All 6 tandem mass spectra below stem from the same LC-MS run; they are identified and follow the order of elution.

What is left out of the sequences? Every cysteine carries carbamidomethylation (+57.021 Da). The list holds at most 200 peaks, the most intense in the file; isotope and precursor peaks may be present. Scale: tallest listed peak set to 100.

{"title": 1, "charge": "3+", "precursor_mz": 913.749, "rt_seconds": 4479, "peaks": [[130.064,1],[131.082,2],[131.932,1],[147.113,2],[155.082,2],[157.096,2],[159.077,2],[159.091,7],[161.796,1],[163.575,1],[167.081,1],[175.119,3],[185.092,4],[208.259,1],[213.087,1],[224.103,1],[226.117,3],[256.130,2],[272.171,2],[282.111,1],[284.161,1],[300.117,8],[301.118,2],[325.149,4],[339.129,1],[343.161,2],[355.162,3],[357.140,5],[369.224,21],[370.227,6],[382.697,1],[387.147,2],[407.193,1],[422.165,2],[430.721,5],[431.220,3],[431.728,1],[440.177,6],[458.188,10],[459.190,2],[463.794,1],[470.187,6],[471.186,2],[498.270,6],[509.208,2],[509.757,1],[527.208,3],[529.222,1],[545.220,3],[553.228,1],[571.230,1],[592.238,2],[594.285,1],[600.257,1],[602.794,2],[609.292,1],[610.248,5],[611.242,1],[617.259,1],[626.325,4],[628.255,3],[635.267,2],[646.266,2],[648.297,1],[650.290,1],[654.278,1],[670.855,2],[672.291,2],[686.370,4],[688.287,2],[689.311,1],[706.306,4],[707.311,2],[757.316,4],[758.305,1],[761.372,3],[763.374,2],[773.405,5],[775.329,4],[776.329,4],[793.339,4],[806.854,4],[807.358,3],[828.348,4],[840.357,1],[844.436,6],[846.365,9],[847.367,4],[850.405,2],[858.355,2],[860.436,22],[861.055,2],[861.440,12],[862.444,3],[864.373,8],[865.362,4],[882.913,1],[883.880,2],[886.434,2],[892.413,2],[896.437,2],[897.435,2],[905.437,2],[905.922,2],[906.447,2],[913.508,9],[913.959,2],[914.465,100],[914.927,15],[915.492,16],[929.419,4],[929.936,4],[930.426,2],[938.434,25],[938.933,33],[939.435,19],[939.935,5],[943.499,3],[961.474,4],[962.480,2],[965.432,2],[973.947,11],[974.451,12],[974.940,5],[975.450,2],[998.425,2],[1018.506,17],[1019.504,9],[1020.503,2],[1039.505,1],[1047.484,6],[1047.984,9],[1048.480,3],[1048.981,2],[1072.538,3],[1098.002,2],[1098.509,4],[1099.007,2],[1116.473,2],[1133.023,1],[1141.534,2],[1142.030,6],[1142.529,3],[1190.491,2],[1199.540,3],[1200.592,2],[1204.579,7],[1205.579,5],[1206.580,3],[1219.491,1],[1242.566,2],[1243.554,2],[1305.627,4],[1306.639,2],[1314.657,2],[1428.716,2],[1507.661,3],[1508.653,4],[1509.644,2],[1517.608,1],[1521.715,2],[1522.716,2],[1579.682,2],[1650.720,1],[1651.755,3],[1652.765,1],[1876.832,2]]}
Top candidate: TGPSDSTFAPQEDTTWGTPHQEPPR (confident, 99%)
Chemical formula: C118H171N33O43; Protein: Ubiquitin-like protease family profile domain-containing protein (pRL70107, Q1M9S1); Residues whose order the peaks leave open: T1-G2, P10-E12, D13-T14
Assigned peaks:
ion	m/z
a2	131.08
internal-GP	155.08
internal-PS-CO	157.10
b2	159.08
imm. W	159.09
internal-PS-H2O	167.08
y1	175.12
internal-PS	185.09
internal-PQ	226.12
b3	256.13
y2	272.17
internal-PSD-H2O	282.11
internal-PSD	300.12
internal-PSD isotope	301.12
b4-H2O	325.15
b4	343.16
internal-PQE	355.16
internal-GPSD	357.14
y3	369.22
y3 isotope	370.23
internal-STFA	407.19
y7^2+	430.72
y7^2+ isotope	431.22
b5-H2O	440.18
b5	458.19
b5 isotope	459.19
internal-PQED	470.19
internal-PQED isotope	471.19
y4	498.27
y9^2+	509.76
b6-H2O	527.21
b6	545.22
y10-NH3^2+	594.29
y10^2+	602.79
y5-NH3	609.29
y5	626.33
b7-H2O	628.26
internal-PSDSTF	635.27
b7	646.27
y6	763.37
b8-H2O	775.33
b8-H2O isotope	776.33
b8	793.34
b9-H2O	846.37
b9-H2O isotope	847.37
y7	860.44
y23^3+	861.06
y7 isotope	861.44
y7 2nd isotope	862.44
b9	864.37
y16-H2O^2+	929.42
y16^2+	938.43
y16^2+ isotope	938.93
y16^2+ 2nd isotope	939.44
y16^2+ 3rd isotope	939.94
y8	961.47
y8 isotope	962.48
y17-NH3^2+	965.43
y17^2+	973.95
y17^2+ isotope	974.45
y9	1018.51
y9 isotope	1019.50
y9 2nd isotope	1020.50
y18^2+	1047.48
y18^2+ isotope	1047.98
y18^2+ 2nd isotope	1048.48
y18^2+ 3rd isotope	1048.98
y19^2+	1098.00
y19^2+ isotope	1098.51
y19^2+ 2nd isotope	1099.01
y20-NH3^2+	1133.02
y20^2+	1141.53
y10	1204.58
y10 isotope	1205.58
y10 2nd isotope	1206.58
y22^2+	1242.57
y11	1305.63
y11 isotope	1306.64
y13	1521.72
y13 isotope	1522.72

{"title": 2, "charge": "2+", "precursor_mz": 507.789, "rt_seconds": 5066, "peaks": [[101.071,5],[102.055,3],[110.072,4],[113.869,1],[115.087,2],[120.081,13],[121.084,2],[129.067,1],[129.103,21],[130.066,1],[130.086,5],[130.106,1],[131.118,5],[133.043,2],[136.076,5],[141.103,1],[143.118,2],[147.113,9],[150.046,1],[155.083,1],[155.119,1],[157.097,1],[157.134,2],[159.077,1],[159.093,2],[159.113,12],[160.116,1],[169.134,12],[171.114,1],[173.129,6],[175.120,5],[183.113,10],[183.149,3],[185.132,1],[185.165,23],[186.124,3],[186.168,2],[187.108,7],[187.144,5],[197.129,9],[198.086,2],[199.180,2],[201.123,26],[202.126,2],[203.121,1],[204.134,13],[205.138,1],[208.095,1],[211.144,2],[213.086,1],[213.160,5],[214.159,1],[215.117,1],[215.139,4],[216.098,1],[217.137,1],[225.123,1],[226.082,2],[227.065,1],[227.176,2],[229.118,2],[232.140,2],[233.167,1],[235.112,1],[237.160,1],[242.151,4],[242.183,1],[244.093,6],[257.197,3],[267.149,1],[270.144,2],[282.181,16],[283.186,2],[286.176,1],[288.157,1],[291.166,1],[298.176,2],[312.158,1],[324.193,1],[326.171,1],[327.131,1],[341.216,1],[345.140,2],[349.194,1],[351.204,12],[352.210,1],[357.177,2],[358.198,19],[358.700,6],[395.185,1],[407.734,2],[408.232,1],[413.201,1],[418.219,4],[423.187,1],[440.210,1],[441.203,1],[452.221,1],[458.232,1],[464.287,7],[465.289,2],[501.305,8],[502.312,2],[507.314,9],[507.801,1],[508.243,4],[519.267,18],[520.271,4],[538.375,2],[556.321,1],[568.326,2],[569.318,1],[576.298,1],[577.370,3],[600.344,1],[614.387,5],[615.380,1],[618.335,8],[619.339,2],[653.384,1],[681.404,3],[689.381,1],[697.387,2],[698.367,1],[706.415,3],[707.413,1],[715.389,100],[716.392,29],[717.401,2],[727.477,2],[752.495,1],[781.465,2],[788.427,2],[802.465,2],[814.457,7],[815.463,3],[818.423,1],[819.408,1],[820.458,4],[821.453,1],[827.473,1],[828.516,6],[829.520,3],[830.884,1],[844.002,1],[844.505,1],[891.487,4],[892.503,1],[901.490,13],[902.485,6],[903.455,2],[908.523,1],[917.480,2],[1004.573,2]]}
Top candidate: ISVPVTWGR (confident, 99%)
Chemical formula: C47H75N13O12; Residues whose order the peaks leave open: none
Assigned peaks:
ion	m/z
imm. W	159.09
internal-SV-CO	159.11
internal-SV-CO isotope	160.12
internal-VP-CO	169.13
a2	173.13
y1	175.12
b2-H2O	183.11
internal-SV	187.11
internal-VP	197.13
b2	201.12
b2 isotope	202.13
y2-NH3	215.12
y2	232.14
b3-H2O	282.18
b3-H2O isotope	283.19
internal-PVT	298.18
y6-H2O^2+	349.19
y6^2+	358.20
y6^2+ isotope	358.70
y7^2+	407.73
y7^2+ isotope	408.23
y3	418.22
y4	519.27
y4 isotope	520.27
y5	618.34
y5 isotope	619.34
y6-NH3	698.37
y6	715.39
y6 isotope	716.39
y6 2nd isotope	717.40
y7	814.46
y7 isotope	815.46
y8	901.49
Probably co-isolated: VIQDTIKKPLANEILFGK, 4+, precursor 507.55. Ions: y1 147.11, y2 204.13, b2 213.16, b3 341.22, y3 351.20, y4 464.29, y5 577.37, y6 706.42, y7 820.46, y9 1004.57

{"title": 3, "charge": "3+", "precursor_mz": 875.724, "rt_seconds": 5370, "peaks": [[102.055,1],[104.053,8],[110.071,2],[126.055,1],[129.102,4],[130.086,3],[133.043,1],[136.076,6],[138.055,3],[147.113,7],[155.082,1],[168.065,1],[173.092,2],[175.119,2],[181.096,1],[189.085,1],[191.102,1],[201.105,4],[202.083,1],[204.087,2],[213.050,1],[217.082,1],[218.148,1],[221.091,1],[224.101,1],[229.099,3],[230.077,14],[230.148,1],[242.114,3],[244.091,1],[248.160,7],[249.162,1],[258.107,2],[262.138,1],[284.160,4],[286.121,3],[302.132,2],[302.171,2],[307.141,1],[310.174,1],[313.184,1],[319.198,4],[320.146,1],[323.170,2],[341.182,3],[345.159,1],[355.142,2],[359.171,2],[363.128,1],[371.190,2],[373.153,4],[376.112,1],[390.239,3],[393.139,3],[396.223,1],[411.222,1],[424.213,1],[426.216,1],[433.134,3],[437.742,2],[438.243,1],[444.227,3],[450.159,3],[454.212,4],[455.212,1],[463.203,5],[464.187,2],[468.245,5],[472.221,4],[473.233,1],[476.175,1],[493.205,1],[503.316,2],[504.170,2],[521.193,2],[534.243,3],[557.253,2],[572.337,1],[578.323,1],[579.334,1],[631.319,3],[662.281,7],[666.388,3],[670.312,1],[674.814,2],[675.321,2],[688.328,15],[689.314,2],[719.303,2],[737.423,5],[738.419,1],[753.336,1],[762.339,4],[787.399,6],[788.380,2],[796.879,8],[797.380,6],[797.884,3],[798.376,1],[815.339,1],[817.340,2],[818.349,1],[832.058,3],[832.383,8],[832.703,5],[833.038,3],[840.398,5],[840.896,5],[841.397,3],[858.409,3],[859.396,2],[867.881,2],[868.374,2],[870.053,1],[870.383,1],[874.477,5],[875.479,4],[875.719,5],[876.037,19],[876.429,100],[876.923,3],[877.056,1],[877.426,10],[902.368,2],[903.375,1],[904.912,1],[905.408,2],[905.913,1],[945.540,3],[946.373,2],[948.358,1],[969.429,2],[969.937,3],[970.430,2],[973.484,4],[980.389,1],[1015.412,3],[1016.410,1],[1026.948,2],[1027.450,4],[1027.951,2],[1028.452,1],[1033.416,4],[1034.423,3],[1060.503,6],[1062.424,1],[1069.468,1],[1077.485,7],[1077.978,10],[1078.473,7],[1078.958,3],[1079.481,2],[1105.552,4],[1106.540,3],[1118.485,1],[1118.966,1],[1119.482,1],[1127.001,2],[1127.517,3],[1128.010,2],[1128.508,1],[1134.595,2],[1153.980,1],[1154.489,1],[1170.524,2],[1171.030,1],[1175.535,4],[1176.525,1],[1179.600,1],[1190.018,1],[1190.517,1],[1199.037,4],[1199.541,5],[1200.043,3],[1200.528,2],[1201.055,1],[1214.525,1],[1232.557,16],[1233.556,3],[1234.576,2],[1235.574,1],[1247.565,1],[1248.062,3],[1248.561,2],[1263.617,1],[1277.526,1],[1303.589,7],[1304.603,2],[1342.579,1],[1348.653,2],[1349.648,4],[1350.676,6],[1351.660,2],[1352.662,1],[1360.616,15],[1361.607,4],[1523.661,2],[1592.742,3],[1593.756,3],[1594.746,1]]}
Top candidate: MPGSVTDEESPFNECAHAYLAATK (confident, 99%)
Chemical formula: C112H169N29O40S2; Residues whose order the peaks leave open: P11-F12, C15-A16
Assigned peaks:
ion	m/z
imm. E	102.06
imm. M	104.05
imm. H	110.07
y1-H2O	129.10
y1-NH3	130.09
imm. C(cam)	133.04
imm. Y	136.08
y1	147.11
a2	201.11
internal-PGS-H2O	224.10
b2	229.10
y2-H2O	230.15
internal-PGS	242.11
y2	248.16
y2 isotope	249.16
b3	286.12
y3-NH3	302.17
y3	319.20
internal-PGSV	341.18
a4	345.16
b4-H2O	355.14
internal-PFN	359.17
b4	373.15
y4	390.24
y8^2+	437.74
y8^2+ isotope	438.24
a5	444.23
b5-H2O	454.21
b5-H2O isotope	455.21
b5	472.22
y5	503.32
internal-PGSVTD	557.25
y6	666.39
y12^2+	674.81
y12^2+ isotope	675.32
y7	737.42
y14-NH3^2+	788.38
y14^2+	796.88
y14^2+ isotope	797.38
y14^2+ 2nd isotope	797.88
b8	817.34
b8 isotope	818.35
y15^2+	840.40
y15^2+ isotope	840.90
y15^2+ 2nd isotope	841.40
p-NH3^3+	870.05
p-NH3^3+ isotope	870.38
p^3+	875.72
y16^2+	904.91
y16^2+ isotope	905.41
y16^2+ 2nd isotope	905.91
b9	946.37
y17^2+	969.43
y17^2+ isotope	969.94
y17^2+ 2nd isotope	970.43
b18^2+	980.39
b10-H2O	1015.41
b10-H2O isotope	1016.41
y18^2+	1026.95
y18^2+ isotope	1027.45
y18^2+ 2nd isotope	1027.95
y18^2+ 3rd isotope	1028.45
b10	1033.42
b10 isotope	1034.42
y19^2+	1077.49
y19^2+ isotope	1077.98
y19^2+ 2nd isotope	1078.47
y10	1105.55
b20^2+	1118.49
y20^2+	1127.00
b21^2+	1153.98
b21^2+ isotope	1154.49
y21^2+	1170.52
y21^2+ isotope	1171.03
y22-H2O^2+	1190.02
y22-H2O^2+ isotope	1190.52
y22^2+	1199.04
y22^2+ isotope	1199.54
y22^2+ 2nd isotope	1200.04
y11	1234.58
y11 isotope	1235.57
y23^2+	1247.57
y23^2+ isotope	1248.06
y23^2+ 2nd isotope	1248.56
b12	1277.53
y12	1348.65
y14	1592.74
y14 isotope	1593.76
y14 2nd isotope	1594.75

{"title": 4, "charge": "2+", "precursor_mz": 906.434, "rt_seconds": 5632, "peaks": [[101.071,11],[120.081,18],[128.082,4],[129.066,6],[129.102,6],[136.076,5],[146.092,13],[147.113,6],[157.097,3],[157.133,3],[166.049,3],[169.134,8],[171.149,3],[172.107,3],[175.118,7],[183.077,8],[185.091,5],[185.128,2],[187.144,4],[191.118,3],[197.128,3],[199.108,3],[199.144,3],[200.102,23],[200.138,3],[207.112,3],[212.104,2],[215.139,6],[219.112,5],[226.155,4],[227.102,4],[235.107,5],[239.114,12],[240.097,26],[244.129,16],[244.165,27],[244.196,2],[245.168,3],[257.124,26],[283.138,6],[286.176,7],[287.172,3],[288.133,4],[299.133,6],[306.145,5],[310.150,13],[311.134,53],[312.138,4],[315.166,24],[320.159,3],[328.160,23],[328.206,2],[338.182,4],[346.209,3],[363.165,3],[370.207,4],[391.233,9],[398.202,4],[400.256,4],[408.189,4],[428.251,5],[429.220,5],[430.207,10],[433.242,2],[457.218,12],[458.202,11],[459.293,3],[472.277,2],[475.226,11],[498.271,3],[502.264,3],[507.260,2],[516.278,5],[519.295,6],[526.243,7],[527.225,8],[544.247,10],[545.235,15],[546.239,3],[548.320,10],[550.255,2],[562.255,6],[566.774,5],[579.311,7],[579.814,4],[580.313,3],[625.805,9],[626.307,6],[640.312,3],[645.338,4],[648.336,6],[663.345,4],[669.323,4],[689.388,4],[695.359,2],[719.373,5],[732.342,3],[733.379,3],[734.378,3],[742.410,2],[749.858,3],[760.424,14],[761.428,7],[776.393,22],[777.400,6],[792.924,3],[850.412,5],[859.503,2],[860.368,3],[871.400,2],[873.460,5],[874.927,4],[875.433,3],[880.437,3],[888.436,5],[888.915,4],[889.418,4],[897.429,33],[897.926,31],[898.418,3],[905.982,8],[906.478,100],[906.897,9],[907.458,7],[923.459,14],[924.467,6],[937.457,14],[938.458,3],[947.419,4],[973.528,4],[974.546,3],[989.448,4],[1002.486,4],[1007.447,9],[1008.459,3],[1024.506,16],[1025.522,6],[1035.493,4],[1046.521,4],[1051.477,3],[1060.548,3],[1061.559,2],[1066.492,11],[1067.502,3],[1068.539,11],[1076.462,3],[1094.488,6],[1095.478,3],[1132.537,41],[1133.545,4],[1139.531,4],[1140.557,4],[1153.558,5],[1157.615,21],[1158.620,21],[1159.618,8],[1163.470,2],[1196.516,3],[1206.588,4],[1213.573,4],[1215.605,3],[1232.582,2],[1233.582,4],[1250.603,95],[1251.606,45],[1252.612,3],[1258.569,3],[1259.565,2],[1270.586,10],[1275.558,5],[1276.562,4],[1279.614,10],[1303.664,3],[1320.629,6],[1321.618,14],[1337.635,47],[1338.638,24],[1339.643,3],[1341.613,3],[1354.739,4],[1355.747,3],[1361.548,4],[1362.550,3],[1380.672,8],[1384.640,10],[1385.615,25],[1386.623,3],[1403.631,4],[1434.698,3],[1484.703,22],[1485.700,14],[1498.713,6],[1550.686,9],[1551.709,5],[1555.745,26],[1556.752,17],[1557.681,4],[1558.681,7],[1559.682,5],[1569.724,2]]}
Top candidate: QQAFSPETFGAEQFPK (confident, 99%)
Chemical formula: C83H118N20O26; Residues whose order the peaks leave open: none
Assigned peaks:
ion	m/z
a1	101.07
imm. F	120.08
internal-GA	129.07
y1-H2O	129.10
y1	147.11
internal-SP-CO	157.10
internal-SP	185.09
internal-AF-CO	191.12
internal-PE-CO	199.11
internal-FS-CO	207.11
internal-AF	219.11
y2-H2O	226.16
internal-PE	227.10
internal-FS	235.11
b2-H2O	239.11
b2-NH3	240.10
y2	244.17
y2 isotope	245.17
b2	257.12
internal-AFS-H2O	288.13
internal-AFS	306.15
b3-H2O	310.15
b3-NH3	311.13
b3-NH3 isotope	312.14
b3	328.16
y3	391.23
b4-H2O	457.22
b4-NH3	458.20
b4	475.23
y4-NH3	502.26
y4	519.30
b5-H2O	544.25
b5-NH3	545.24
b5-NH3 isotope	546.24
b5	562.26
y11^2+	625.81
y11^2+ isotope	626.31
y5	648.34
y12^2+	669.32
y6	719.37
y7	776.39
y7 isotope	777.40
b8-H2O	871.40
p-H2O^2+	897.43
p-H2O^2+ isotope	897.93
y8	923.46
y8 isotope	924.47
y9	1024.51
b10-NH3	1076.46
y10	1153.56
y11-H2O	1232.58
y11-NH3	1233.58
y11	1250.60
y11 isotope	1251.61
y11 2nd isotope	1252.61
b12-H2O	1275.56
b12-H2O isotope	1276.56
y12	1337.64
y12 isotope	1338.64
y12 2nd isotope	1339.64
b13-H2O	1403.63
y13	1484.70
y13 isotope	1485.70
b14-H2O	1550.69
y14	1555.75
y14 isotope	1556.75
Probably co-isolated: AQYTM(ox)TFDHYSPVPSNVATEIQAK, 3+, precursor 905.43. Ions: b2 200.10, y3 346.21, b3 363.17, y4 459.29, y7 760.42, y9 973.53, y11 1157.62, b11 1361.55

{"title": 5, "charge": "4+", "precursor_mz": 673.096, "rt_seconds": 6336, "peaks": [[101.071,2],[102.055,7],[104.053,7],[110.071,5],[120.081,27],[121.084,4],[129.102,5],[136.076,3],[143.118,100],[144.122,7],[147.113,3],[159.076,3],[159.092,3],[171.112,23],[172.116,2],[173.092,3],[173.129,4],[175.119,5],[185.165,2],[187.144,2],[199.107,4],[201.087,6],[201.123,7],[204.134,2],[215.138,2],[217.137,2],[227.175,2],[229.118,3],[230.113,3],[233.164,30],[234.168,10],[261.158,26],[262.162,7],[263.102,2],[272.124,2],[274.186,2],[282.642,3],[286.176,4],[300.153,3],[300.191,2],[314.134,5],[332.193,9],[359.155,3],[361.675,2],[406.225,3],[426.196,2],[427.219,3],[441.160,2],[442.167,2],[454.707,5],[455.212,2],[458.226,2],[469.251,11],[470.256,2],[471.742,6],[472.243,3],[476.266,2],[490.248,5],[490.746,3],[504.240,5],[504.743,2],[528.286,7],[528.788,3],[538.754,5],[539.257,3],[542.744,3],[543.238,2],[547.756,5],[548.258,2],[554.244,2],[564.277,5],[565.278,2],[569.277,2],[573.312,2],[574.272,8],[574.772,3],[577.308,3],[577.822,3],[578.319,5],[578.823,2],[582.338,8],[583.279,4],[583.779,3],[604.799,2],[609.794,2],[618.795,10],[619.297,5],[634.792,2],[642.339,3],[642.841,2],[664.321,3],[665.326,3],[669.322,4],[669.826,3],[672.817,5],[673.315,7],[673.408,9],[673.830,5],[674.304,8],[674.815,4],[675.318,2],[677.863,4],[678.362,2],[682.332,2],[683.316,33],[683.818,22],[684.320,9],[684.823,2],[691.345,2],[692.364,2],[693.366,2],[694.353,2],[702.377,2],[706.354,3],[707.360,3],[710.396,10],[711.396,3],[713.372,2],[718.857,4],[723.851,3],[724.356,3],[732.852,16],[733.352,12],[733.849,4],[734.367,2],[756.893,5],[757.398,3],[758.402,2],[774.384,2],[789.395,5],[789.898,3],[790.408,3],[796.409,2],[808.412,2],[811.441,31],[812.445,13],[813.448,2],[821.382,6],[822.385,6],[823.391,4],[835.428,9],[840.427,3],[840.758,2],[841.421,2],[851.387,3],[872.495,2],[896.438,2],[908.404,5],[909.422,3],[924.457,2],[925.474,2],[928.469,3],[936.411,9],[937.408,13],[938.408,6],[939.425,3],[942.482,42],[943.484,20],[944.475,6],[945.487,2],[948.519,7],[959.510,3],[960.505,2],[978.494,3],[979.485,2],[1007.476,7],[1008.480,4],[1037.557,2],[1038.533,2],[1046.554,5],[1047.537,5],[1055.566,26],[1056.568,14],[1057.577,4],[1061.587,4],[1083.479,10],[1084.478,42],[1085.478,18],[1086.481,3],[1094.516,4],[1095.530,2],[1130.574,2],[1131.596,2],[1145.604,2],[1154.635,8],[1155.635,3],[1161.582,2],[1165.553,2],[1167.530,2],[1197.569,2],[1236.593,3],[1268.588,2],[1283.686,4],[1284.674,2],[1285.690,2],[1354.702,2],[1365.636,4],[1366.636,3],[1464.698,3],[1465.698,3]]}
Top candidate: GIPTDIHTGEGVSAAEVIMTQLHAGGK (confident, 99%)
Chemical formula: C115H189N33O39S; Residues whose order the peaks leave open: G1-I2, P3-T4, D5-H7, G9-V12
Assigned peaks:
ion	m/z
imm. Q	101.07
imm. E	102.06
imm. M	104.05
imm. H	110.07
y1-H2O	129.10
a2	143.12
a2 isotope	144.12
y1	147.11
internal-TG	159.08
b2	171.11
b2 isotope	172.12
internal-AE-CO	173.09
internal-PT	199.11
internal-AE	201.09
internal-DI-CO	201.12
y2	204.13
internal-DI	229.12
internal-TQ	230.11
y3	261.16
y3 isotope	262.16
internal-AAE	272.12
internal-AEV	300.15
internal-PTD	314.13
y4	332.19
internal-SAAE	359.16
y8^2+	406.23
internal-IPTD	427.22
y5	469.25
y5 isotope	470.26
y9^2+	471.74
y9^2+ isotope	472.24
y10^2+	528.29
y10^2+ isotope	528.79
internal-PTDIH	564.28
internal-PTDIH isotope	565.28
y11^2+	577.82
y6	582.34
y12^2+	642.34
y12^2+ isotope	642.84
internal-PTDIHT	665.33
y13^2+	677.86
y13^2+ isotope	678.36
y7-NH3	693.37
y7	710.40
y7 isotope	711.40
y14^2+	713.37
y15^2+	756.89
y15^2+ isotope	757.40
y23^3+	774.38
y8	811.44
y8 isotope	812.45
y8 2nd isotope	813.45
b8	835.43
y25^3+	840.43
y25^3+ isotope	840.76
y9-H2O	924.46
y9	942.48
y9 isotope	943.48
y20^2+	978.49
y10-H2O	1037.56
y10-NH3	1038.53
y10	1055.57
y10 isotope	1056.57
y10 2nd isotope	1057.58
y11	1154.64
y11 isotope	1155.64
y12	1283.69
y13	1354.70
Probably co-isolated: FLFDDETAMVR, 2+, precursor 672.31. Ions: y1 175.12, y2 274.19, y4 476.27, y5 577.31, y6 706.35, y7 821.38, y8 936.41, y9 1083.48

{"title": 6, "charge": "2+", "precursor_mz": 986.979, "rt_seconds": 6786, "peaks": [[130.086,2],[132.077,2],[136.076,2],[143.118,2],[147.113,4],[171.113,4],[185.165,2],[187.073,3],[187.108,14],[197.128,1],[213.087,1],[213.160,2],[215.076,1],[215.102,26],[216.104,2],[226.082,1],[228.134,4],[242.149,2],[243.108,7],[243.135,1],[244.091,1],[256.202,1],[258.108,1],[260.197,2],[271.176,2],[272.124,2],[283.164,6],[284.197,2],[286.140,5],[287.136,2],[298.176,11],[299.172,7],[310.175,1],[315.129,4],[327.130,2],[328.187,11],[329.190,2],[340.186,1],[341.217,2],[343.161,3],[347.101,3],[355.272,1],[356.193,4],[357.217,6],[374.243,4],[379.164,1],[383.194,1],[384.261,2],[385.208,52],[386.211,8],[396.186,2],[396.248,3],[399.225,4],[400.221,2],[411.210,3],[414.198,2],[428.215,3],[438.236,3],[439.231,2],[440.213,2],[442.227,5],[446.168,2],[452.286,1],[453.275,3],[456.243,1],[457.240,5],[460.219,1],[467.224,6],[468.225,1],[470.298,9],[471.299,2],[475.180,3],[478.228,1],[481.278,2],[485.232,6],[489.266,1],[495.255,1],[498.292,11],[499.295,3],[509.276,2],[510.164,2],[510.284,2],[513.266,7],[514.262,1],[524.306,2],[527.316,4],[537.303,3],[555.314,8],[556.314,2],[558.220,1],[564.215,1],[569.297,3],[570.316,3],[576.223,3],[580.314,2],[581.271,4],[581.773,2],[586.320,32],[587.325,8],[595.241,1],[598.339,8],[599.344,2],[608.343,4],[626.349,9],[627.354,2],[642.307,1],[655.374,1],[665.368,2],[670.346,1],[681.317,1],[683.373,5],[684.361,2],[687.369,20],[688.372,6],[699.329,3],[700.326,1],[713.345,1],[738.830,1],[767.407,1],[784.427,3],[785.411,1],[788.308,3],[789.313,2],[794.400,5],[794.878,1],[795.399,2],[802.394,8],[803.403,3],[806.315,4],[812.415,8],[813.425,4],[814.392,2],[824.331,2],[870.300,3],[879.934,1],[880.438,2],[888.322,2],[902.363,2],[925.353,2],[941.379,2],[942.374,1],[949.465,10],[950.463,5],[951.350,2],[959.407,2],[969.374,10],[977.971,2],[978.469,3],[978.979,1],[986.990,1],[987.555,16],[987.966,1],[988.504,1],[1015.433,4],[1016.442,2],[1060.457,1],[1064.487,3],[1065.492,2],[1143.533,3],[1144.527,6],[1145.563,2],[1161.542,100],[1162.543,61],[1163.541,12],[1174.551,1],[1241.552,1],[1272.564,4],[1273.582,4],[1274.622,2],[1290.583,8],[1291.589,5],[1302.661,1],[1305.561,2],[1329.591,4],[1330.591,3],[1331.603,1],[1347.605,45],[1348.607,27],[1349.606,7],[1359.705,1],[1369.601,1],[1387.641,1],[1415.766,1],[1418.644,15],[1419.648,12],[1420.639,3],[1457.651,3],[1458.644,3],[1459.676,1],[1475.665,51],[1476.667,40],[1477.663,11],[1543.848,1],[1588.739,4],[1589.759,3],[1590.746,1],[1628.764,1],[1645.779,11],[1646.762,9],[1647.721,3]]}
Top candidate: DVIGLGAGEPDFDTPDNIK (confident, 99%)
Chemical formula: C86H133N21O32; Residues whose order the peaks leave open: D1-V2
Assigned peaks:
ion	m/z
y1-NH3	130.09
internal-IG-CO	143.12
y1	147.11
internal-IG	171.11
internal-VI-CO	185.17
internal-GE	187.07
a2	187.11
internal-PD	213.09
internal-VI	213.16
b2	215.10
b2 isotope	216.10
internal-NI	228.13
internal-LGA	242.15
internal-AGE	258.11
y2	260.20
internal-IGL	284.20
internal-GLGA	299.17
b3-H2O	310.18
internal-GAGE	315.13
internal-PDN	327.13
b3	328.19
b3 isotope	329.19
internal-IGLG	341.22
internal-DNI	343.16
y3-NH3	357.22
y3	374.24
b4	385.21
b4 isotope	386.21
internal-PDNI	440.21
a5	470.30
a5 isotope	471.30
internal-PDFD	475.18
y4	489.27
b5	498.29
b5 isotope	499.30
a6	527.32
b6-H2O	537.30
b6	555.31
b6 isotope	556.31
y5-NH3	569.30
y10^2+	581.27
y10^2+ isotope	581.77
y5	586.32
y5 isotope	587.33
b7-H2O	608.34
b7	626.35
b7 isotope	627.35
a8	655.37
b8-H2O	665.37
y6-NH3	670.35
b8	683.37
y6	687.37
y6 isotope	688.37
b9-H2O	794.40
y15^2+	794.88
b9-H2O isotope	795.40
y7	802.39
y7 isotope	803.40
b9	812.42
b9 isotope	813.43
y17^2+	879.93
y17^2+ isotope	880.44
y8	949.47
y8 isotope	950.46
p-H2O^2+	977.97
p-H2O^2+ isotope	978.47
p-H2O^2+ 2nd isotope	978.98
y9	1064.49
y9 isotope	1065.49
y10-H2O	1143.53
y10	1161.54
y10 isotope	1162.54
y10 2nd isotope	1163.54
y11-H2O	1272.56
y11	1290.58
y11 isotope	1291.59
y12-H2O	1329.59
y12-H2O isotope	1330.59
y12-H2O 2nd isotope	1331.60
y12	1347.61
y12 isotope	1348.61
y12 2nd isotope	1349.61
b14	1387.64
y13	1418.64
y13 isotope	1419.65
y13 2nd isotope	1420.64
y14-H2O	1457.65
y14-NH3	1458.64
y14	1475.67
y14 isotope	1476.67
y14 2nd isotope	1477.66
y15	1588.74
y16	1645.78

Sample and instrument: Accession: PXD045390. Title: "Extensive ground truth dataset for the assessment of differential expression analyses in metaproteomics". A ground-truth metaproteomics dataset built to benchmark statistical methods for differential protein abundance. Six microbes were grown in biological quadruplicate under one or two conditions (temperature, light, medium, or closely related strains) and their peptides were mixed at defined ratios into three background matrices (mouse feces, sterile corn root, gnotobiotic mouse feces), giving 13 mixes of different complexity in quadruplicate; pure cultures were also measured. Proteolysis: trypsin. Spectra from Orbitrap Exploris 480, fragmentation method HCD.